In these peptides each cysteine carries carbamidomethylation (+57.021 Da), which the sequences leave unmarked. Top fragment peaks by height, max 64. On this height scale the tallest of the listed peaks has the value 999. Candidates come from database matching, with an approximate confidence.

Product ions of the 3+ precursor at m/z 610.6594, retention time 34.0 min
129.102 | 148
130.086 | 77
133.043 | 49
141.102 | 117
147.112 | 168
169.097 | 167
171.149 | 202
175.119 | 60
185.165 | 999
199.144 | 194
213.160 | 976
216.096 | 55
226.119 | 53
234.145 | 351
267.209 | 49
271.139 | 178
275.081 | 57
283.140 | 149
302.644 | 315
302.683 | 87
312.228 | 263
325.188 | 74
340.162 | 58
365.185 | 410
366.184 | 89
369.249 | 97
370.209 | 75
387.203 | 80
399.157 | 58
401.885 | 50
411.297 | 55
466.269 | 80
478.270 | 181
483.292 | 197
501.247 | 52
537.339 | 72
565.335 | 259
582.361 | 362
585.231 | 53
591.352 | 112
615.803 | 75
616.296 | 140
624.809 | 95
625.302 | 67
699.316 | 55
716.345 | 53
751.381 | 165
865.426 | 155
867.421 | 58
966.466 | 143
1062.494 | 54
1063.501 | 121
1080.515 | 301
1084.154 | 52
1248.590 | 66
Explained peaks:
147.112,y(1)+
234.145,y(2)+
365.185,y(3)+
478.270,y(4)+
591.352,y(5)+
751.381,y(6)+
865.426,y(7)+
966.466,y(8)+
1080.515,y(9)+
624.809,y(11)++
213.160,b(2)+
312.228,b(3)+
411.297,b(4)+
582.361,b(6)+
129.102,y(1)-H2O+
130.086,y(1)-NH3+
615.803,y(11)-H2O++
616.296,y(11)-NH3++
565.335,b(6)-NH3+
185.165,a(2)+
141.102,internal PA-CO
169.097,internal PA
171.149,internal VV-CO
199.144,internal VV
216.096,internal NT
271.139,internal VGN
275.081,internal NC
283.140,internal NPA
340.162,internal GNPA
369.249,internal LVVG
370.209,internal VVGN
387.203,internal CLI
501.247,internal NCLI
133.043,imm C(cam)
Call: VLVVGNPANTNCLIMSK (secure)
Theoretical neutral mass: 1828.9539 Da | Precursor error: +1.3 ppm | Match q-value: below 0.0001 | Taxon: Echinococcus multilocularis

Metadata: The sample comes from Echinococcus multilocularis. Sample details: material: metacestode vesicle tissue; method: nanoLC C18, Q Exactive, data-dependent label-free. Proteins were proteolysed with trypsin. The spectra were recorded with HCD fragmentation.